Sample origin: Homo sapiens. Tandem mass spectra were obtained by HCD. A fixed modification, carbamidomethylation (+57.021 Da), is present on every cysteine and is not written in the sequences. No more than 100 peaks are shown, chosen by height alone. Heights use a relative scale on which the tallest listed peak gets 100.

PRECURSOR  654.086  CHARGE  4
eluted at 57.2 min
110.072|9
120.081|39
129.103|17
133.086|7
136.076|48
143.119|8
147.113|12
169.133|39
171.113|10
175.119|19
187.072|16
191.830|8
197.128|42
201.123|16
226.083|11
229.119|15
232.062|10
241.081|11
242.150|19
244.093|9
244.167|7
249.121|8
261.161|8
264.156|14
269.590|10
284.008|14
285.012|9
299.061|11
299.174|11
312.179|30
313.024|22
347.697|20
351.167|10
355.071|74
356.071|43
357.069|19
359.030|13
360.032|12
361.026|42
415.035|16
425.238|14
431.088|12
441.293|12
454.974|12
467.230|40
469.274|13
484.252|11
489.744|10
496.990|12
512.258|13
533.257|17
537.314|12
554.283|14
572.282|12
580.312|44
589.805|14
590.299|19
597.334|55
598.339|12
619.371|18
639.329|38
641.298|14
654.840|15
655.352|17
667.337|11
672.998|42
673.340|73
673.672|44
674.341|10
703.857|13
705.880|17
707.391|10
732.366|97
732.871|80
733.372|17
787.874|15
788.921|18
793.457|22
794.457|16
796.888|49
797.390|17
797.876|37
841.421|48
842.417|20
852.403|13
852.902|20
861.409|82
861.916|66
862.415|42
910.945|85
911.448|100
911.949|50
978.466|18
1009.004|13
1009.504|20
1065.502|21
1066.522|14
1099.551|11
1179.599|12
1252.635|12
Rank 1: QNGLALPVVEEGEVLSHSLEAEHR
How sure: secure, 99%
Bonds covered: 16 of 23; Source protein: Vasculin-like protein 1 (GPBP1L1, Q9HC44); Location: 367-390; Protein's organism: Homo sapiens; Observed mass: 2612.315 Da
Peak labels:
- immonium H, 110.072
- internal GL-CO, 143.119
- internal PV-CO, 169.133
- internal GL, 171.113
- y1, 175.119
- internal EG, 187.072
- internal PV, 197.128
- internal LS, 201.123
- b2-NH3, 226.083
- internal VE, 229.119
- internal GLA, 242.150
- y2, 312.179
- internal PVVE, 425.238
- b5-NH3, 467.230
- b5, 484.252
- y8++, 489.744
- y4, 512.258
- y9++, 533.257
- internal PVVEE, 554.283
- b6-NH3, 580.312
- y10++, 589.805
- b6, 597.334
- b6 M+1, 598.339
- y11++, 639.329
- y5, 641.298
- y18+++, 672.998
- y12++, 703.857
- y13++, 732.366
- y13++ M+1, 732.871
- y13++ M+2, 733.372
- y14-H2O++, 787.874
- b8, 793.457
- b8 M+1, 794.457
- y14++, 796.888
- y14++ M+1, 797.390
- y7, 841.421
- y15-H2O++, 852.403
- y15-NH3++, 852.902
- y15++, 861.409
- y15++ M+1, 861.916
- y15++ M+2, 862.415
- y16++, 910.945
- y16++ M+1, 911.448
- y16++ M+2, 911.949
- y8, 978.466
- y18++, 1009.004
- y18++ M+1, 1009.504
- y9, 1065.502